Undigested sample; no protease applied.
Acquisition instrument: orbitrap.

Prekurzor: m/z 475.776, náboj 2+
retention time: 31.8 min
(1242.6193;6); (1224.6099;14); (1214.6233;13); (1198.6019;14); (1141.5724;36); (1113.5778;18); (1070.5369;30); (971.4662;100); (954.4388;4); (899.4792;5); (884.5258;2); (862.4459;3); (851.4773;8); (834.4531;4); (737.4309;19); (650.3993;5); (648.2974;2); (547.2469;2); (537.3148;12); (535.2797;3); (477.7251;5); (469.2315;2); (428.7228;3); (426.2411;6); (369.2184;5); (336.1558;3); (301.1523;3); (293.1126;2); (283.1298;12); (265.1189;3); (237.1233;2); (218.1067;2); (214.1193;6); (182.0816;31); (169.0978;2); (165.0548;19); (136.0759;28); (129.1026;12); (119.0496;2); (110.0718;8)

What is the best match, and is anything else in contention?
1) VNSIAKRY - 0.99

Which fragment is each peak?
- imm Y, 136.0759
- y(1), 182.0816
- b(2), 214.1193
- b(3), 301.1523
- y(6)^2, 369.2184
- y(7)^2, 426.2411
- y(4), 537.3148
- y(5), 650.3993
- y(6), 737.4309
- y(7)-NH3, 834.4531
- y(7), 851.4773
Probable co-eluting peptide: RQRSQAEDVATY, charge 3, m/z 475.24; its peaks: y(2) 283.1298, b(8) 971.4662, b(9) 1070.5369, b(10) 1141.5724, b(11) 1242.6193